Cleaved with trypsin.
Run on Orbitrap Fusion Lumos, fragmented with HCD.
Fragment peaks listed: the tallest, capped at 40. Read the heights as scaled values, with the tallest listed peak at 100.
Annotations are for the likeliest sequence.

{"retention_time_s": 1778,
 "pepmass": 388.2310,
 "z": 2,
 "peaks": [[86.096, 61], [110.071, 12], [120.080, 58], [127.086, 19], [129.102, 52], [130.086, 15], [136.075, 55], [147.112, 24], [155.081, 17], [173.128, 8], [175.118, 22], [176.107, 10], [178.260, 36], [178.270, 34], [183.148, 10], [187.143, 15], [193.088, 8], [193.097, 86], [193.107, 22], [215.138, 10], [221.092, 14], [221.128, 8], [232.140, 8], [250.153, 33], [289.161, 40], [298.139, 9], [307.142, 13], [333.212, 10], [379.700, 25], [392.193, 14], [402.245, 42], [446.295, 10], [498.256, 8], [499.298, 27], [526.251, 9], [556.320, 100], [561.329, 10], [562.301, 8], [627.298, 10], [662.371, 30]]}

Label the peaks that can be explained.
147.112 y1+ +K; 333.212 y3+ +SV; 446.295 y4+ +L; 561.329 y5+ +D; 662.371 y6+ +T; 215.138 b2+ +LT; 129.102 y1-H2O+; 130.086 y1-NH3+; 187.143 a2+; 86.096 Imm-L/I

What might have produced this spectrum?
LTDLSVK
Certainty: 99%
Likely co-fragmented peptide: GYGPLGGR, 2+, precursor 388.71. Ions: 175.118 y1+; 221.092 b2+; 232.140 y2+; 289.161 y3+; 402.245 y4+; 499.298 y5+; 556.320 y6+